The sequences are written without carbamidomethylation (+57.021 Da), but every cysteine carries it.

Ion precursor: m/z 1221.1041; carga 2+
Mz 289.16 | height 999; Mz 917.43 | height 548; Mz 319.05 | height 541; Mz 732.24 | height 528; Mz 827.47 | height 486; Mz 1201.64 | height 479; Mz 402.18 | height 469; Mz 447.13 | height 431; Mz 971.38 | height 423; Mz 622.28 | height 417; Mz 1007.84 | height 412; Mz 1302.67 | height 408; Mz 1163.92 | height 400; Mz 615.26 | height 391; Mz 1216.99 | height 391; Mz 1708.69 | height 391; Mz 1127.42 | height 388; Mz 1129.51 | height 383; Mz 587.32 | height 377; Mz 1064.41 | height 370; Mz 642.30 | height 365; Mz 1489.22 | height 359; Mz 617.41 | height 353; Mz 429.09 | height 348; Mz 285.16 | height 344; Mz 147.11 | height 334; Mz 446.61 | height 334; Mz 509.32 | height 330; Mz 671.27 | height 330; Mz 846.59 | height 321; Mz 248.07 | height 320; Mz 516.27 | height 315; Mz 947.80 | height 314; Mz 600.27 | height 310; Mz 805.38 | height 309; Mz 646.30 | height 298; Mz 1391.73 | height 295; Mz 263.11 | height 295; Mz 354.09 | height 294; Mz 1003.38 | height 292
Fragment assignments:
147.11,y1 +K
289.16,y3 +AA
402.18,y4 +I
732.24,y8
846.59,y9 +N
917.43,y10 +A
1201.64,y13 +GNL
1302.67,y14 +T
447.13,b4
429.09,b4-H2O
516.27,b5-H2O
Call: ELGFSTVSCASTGNLANSTAAIAAK [0.90]
Chemical formula: C102H169N29O38S | Theoretical neutral mass: 2440.1904 Da | Error: +1.3 ppm | Share of listed intensity explained: 33% | Bonds covered: 9 of 24 | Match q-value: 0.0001 | Precursor neutral mass: 2440.194 Da | Order not shown by the fragments: E1-F4, S5-S11, G13-L15, S18-A21

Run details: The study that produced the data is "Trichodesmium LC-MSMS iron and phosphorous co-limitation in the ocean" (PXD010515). Sample from Trichodesmium erythraeum IMS101. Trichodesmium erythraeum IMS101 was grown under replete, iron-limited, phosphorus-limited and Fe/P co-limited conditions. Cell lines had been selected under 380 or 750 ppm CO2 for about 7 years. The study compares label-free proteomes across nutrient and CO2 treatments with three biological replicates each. Sample conditions: strain: IMS101. The digesting enzyme was trypsin. For these measurements the instrument was Orbitrap Fusion. The fragment scans are low resolution (about ±0.5 m/z).